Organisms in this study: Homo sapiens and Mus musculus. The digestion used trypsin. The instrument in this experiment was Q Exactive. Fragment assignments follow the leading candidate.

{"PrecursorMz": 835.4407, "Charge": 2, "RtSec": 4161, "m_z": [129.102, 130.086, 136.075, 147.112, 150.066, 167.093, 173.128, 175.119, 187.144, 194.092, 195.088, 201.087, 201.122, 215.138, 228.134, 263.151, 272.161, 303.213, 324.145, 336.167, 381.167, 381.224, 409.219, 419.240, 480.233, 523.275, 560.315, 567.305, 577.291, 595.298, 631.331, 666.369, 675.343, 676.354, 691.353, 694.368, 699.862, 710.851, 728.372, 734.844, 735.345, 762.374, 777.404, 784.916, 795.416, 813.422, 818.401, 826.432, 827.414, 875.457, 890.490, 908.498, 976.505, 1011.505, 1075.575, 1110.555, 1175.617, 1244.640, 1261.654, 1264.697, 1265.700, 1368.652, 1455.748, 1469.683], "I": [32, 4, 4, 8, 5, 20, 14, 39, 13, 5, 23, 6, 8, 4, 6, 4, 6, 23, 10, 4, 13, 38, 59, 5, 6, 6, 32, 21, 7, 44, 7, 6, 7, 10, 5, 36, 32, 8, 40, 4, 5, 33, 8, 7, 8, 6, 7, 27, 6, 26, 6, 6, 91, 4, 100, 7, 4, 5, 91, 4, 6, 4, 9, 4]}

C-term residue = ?
It is arginine (R).

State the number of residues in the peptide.
It contains 14 residues.

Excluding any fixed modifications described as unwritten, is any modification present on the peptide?
No modifications to list.

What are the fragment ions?
y(1): 175.119
y(2): 303.213
y(4): 560.315
y(5): 675.343
y(6): 762.374
y(7): 875.457
y(8): 976.505
y(9): 1075.575
y(10): 1261.654
y(10)^2+: 631.331
y(11)^2+: 699.862
y(12)^2+: 728.372
y(13)^2+: 784.916
b(2): 215.138
b(3): 272.161
b(4): 409.219
b(5): 595.298
b(6): 694.368
b(7): 795.416
b(8): 908.498
b(10): 1110.555
y(11)-17^2+: 691.353
b(5)-18: 577.291
b(6)-18: 676.354
b(7)-18: 777.404
b(8)-18: 890.490
a(2): 187.144
a(4): 381.224
a(5): 567.305
a(6): 666.369
precursor-18^2+: 826.432
int(GH-28): 167.093
int(VT-28): 173.128
int(GH): 195.088
int(VT): 201.122
int(HW): 324.145
int(GHW): 381.167
int(GHWV): 480.233

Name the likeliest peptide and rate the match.
TLGHWVTISDQEKR (99%)

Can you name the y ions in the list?
y1, y2, y4, y5, y6, y7, y8, y9, y10, y11, y12 and y13.

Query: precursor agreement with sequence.
The calculated m/z is 835.4365, so the error is +5.1 ppm.

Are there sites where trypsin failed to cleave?
It contains 1, located after K13.

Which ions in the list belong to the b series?
b2, b3, b4, b5, b6, b7, b8 and b10.